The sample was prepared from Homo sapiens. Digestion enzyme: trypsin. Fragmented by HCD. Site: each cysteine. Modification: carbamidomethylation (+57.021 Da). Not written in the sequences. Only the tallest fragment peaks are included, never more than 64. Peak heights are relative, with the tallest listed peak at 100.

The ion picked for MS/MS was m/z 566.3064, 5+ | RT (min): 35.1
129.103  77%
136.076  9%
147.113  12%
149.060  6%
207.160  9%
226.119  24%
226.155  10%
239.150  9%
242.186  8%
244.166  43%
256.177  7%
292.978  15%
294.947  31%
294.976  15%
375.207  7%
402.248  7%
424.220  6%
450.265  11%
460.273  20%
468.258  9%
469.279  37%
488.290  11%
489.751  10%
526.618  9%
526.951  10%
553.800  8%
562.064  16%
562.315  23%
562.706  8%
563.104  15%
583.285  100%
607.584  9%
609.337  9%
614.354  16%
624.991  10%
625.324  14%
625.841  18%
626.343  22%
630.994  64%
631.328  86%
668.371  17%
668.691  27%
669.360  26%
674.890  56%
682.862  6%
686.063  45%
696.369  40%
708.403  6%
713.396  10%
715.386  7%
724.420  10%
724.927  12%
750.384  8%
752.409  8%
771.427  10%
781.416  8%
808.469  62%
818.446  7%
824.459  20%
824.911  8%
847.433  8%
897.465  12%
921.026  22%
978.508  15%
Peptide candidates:
1. VRPDDLKLPTDNQTKKPETYLMPK | firm
Mods: none
Chemical formula: C125H207N33O39S
Theoretical neutral mass: 2826.4950 Da
Error: +0.2 ppm
Matched intensity: 61%
Bonds covered: 17 of 23
Neutral mass: 2826.496 Da
Fragment assignments: y(1)-H2O (129.103); Imm-Y (136.076); y(1) (147.113); b(4)-NH3++ (226.119); y(2)-H2O (226.155); b(2)-NH3 (239.150); LK internal (242.186); y(2) (244.166); b(2) (256.177); y(3) (375.207); b(8)-H2O++ (460.273); b(4) (468.258); b(8)++ (469.279); y(4) (488.290); y(8)++ (489.751); y(13)+++ (526.618); y(13)+++ isotope (526.951); y(9)++ (553.800); precursor-H2O^5 (562.706); b(5) (583.285); y(10)-NH3++ (609.337); b(11)++ (625.841); b(11)++ isotope (626.343); y(16)+++ (630.994); y(16)+++ isotope (631.328); y(11)++ (668.371); y(17)+++ (668.691); b(12)++ (682.862); b(6) (696.369); y(6) (752.409); b(21)+++ (818.446); b(7) (824.459); y(15)++ (897.465); y(8) (978.508)